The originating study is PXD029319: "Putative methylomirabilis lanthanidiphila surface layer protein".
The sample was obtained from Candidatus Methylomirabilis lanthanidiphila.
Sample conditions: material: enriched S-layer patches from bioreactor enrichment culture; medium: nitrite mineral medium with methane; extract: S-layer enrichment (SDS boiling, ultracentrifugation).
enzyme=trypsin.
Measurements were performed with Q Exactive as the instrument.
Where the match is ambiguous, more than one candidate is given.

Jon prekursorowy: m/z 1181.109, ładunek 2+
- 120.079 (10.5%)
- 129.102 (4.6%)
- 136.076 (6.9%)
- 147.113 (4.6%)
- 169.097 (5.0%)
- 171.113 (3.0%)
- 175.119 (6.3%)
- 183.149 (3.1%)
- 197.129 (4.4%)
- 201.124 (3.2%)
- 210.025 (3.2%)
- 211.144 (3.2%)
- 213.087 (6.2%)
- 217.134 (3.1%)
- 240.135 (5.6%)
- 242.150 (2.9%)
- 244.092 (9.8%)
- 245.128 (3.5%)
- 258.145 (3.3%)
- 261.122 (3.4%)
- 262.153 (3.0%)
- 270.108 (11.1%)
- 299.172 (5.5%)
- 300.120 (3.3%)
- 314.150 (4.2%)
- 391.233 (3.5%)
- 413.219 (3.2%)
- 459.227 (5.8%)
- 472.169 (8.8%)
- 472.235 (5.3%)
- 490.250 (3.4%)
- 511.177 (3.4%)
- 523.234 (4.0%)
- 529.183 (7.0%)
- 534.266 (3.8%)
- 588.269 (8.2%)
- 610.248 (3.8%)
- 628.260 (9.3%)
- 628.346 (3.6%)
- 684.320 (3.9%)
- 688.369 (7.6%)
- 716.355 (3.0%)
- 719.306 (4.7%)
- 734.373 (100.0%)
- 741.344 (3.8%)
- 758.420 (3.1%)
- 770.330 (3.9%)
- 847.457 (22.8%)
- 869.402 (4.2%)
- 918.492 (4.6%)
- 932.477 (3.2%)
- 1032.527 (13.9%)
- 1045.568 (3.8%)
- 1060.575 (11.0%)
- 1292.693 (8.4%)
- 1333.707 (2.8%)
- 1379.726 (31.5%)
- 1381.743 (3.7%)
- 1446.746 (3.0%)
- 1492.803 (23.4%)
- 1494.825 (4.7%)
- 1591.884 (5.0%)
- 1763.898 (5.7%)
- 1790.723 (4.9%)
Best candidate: AAVGPDSGDVISIFNALPFS(+27.99)VEK
P(correct): 85%
Explained intensity: 68% | Backbone bonds with an ion: 13 of 22 | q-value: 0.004 | Source protein: Uncharacterized protein (MELA_02082, A0A564ZLG0) | Location: 496-518 | Species: Candidatus Methylomirabilis | Precursor neutral mass: 2360.203 Da
What each peak is:
- 120.079 (10.5%) (immonium F)
- 129.102 (4.6%) (y_1-H2O)
- 136.076 (6.9%) (unassigned)
- 147.113 (4.6%) (y_1)
- 169.097 (5.0%) (unassigned)
- 171.113 (3.0%) (int(AV))
- 175.119 (6.3%) (unassigned)
- 183.149 (3.1%) (int(LP-CO))
- 197.129 (4.4%) (unassigned)
- 201.124 (3.2%) (int(IS))
- 210.025 (3.2%) (unassigned)
- 211.144 (3.2%) (int(LP))
- 213.087 (6.2%) (int(PD))
- 217.134 (3.1%) (int(PF-CO))
- 240.135 (5.6%) (unassigned)
- 242.150 (2.9%) (b_3)
- 244.092 (9.8%) (unassigned)
- 245.128 (3.5%) (int(PF))
- 258.145 (3.3%) (y_2-H2O)
- 261.122 (3.4%) (unassigned)
- 262.153 (3.0%) (unassigned)
- 270.108 (11.1%) (int(GPD))
- 299.172 (5.5%) (b_4)
- 300.120 (3.3%) (int(PDS))
- 314.150 (4.2%) (unassigned)
- 391.233 (3.5%) (unassigned)
- 413.219 (3.2%) (unassigned)
- 459.227 (5.8%) (int(PFS(+27.99)V))
- 472.169 (8.8%) (int(PDSGD))
- 472.235 (5.3%) (y_4-H2O)
- 490.250 (3.4%) (y_4)
- 511.177 (3.4%) (unassigned)
- 523.234 (4.0%) (unassigned)
- 529.183 (7.0%) (unassigned)
- 534.266 (3.8%) (unassigned)
- 588.269 (8.2%) (int(PFS(+27.99)VE))
- 610.248 (3.8%) (unassigned)
- 628.260 (9.3%) (unassigned)
- 628.346 (3.6%) (unassigned)
- 684.320 (3.9%) (unassigned)
- 688.369 (7.6%) (unassigned)
- 716.355 (3.0%) (y_6-H2O)
- 719.306 (4.7%) (unassigned)
- 734.373 (100.0%) (y_6)
- 741.344 (3.8%) (unassigned)
- 758.420 (3.1%) (unassigned)
- 770.330 (3.9%) (b_9)
- 847.457 (22.8%) (y_7)
- 869.402 (4.2%) (b_10)
- 918.492 (4.6%) (y_8)
- 932.477 (3.2%) (unassigned)
- 1032.527 (13.9%) (y_9)
- 1045.568 (3.8%) (unassigned)
- 1060.575 (11.0%) (unassigned)
- 1292.693 (8.4%) (y_11)
- 1333.707 (2.8%) (unassigned)
- 1379.726 (31.5%) (y_12)
- 1381.743 (3.7%) (unassigned)
- 1446.746 (3.0%) (unassigned)
- 1492.803 (23.4%) (y_13)
- 1494.825 (4.7%) (unassigned)
- 1591.884 (5.0%) (y_14)
- 1763.898 (5.7%) (y_16)
- 1790.723 (4.9%) (unassigned)